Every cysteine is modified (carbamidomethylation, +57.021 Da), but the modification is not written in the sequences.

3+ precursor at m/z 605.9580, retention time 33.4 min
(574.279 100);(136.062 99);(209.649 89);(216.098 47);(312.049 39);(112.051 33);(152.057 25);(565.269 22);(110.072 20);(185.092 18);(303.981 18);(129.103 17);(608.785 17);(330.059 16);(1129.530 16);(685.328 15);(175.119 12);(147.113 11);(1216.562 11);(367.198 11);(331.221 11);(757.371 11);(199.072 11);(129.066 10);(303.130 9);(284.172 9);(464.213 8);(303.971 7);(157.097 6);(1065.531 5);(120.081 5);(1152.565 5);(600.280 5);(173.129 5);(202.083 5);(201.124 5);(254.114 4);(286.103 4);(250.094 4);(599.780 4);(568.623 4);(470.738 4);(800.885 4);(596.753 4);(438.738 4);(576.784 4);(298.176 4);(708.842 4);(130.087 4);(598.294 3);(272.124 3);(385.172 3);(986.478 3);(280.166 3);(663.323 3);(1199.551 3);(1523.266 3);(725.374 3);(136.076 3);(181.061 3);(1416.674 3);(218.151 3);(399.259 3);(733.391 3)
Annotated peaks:
- y(1) +K, 147.113
- y(2) +H, 284.172
- y(5) +NAE, 598.294
- y(6) +S, 685.328
- y(10), 1129.530
- y(10) 2+, 565.269
- y(11) +S, 1216.562
- y(11) 2+, 608.785
- y(13) +SI, 1416.674
- y(13) 2+, 708.842
- y(14) 2+ +P, 757.371
- y(15) 2+ +S, 800.885
- b(2) +TN, 216.098
- b(3) +S, 303.130
- y(1)-H2O, 129.103
- y(1)-NH3, 130.087
- y(10)-CH4SO, 1065.531
- y(11)-CH4SO, 1152.565
- y(11)-CH4SO 2+, 576.784
- y(11)-H2O 2+, 599.780
- y(14)-CH4SO 2+, 725.374
- b(2)-NH3, 199.072
- b(3)-NH3, 286.103
- parent-NH3 3+, 600.280
- int(SPS-H2O), 254.114
- int(SPS), 272.124
- int(PSI-H2O), 280.166
- int(PSI), 298.176
- imm(H), 110.072
Call: TNSPSISPSM[Oxidation]LSNAEHK
Reliability: 0.99
Modified residues: oxidation on M10
Molecular formula: C74H122N22O29S
Calculated monoisotopic mass: 1814.8469 Da
Mass error: +2.9 ppm
Matched intensity: 33%
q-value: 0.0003
Protein: Ataxin-2 (Atxn2, O70305)
Location: 830-846
Species: Mus musculus
Residues whose order the peaks leave open: T1-N2, S5-I6, P8-L11, N13-E15

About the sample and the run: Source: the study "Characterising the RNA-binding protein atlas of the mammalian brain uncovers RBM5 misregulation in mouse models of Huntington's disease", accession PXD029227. Material from Mus musculus was analysed. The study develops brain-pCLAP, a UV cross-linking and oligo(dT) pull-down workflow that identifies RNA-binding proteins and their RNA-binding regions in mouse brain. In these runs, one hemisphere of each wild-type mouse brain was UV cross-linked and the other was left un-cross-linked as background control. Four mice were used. Experimental condition: material: brain hemisphere dissociated cells; genotype: wild type (R6/2 littermate); treatment: UV cross-linked (254 nm); extract: oligo(dT) pull-down of RNA-bound peptides; method: Q Exactive HF, C18 nanoLC, DDA. Digestion enzyme: trypsin. The peptide ions were fragmented by HCD.